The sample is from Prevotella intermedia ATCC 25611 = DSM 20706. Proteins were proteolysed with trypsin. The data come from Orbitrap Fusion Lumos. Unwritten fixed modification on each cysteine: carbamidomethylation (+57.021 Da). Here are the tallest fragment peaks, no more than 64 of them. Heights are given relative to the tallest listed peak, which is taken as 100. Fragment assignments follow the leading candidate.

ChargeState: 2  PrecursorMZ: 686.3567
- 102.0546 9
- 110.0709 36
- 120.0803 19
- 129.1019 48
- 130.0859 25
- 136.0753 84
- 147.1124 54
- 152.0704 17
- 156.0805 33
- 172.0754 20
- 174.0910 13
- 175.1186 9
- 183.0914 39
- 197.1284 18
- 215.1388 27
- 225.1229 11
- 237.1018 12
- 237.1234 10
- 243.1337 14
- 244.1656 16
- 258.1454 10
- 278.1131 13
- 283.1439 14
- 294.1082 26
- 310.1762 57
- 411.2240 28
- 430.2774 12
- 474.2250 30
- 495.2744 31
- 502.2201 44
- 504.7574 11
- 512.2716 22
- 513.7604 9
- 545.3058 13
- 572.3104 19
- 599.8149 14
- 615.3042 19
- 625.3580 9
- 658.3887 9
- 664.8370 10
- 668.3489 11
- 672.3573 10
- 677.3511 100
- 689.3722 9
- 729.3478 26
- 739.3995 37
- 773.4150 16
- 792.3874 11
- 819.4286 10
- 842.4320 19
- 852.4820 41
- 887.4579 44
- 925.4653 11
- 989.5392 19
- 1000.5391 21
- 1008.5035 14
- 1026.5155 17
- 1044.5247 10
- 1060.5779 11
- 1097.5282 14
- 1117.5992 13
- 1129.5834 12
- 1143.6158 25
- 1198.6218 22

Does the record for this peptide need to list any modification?
Negative.

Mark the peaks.
y1 +R 175.12; y4 +AAL 430.28; y5 +D 545.31; y6 +I 658.39; y7 +D 773.42; y8 +N 887.46; y9 +I 1000.54; y10 +E 1129.58; b2 +EL 243.13; b2-H2O 225.12; a1 102.05; a2 215.14; prec-H2O²⁺ 677.35

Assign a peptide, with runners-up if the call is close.
ELEINDIDAALR [high]

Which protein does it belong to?
Carbamoyl phosphate synthase large subunit (CTM59_00705, A0A2M8TL82), residues 409 to 420; the same sequence is also encoded elsewhere (other genes: 1).

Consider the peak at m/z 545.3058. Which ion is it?
You are looking at y5 at m/z 545.3058, which corresponds to the last 5 residues (DAALR), charge 1+.

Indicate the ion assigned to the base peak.
Assignment for m/z 677.3511: prec-H2O²⁺, i.e. the whole peptide after loss of water.

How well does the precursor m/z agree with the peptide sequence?
From the calculated m/z, 686.3594, an error of -3.9 ppm follows.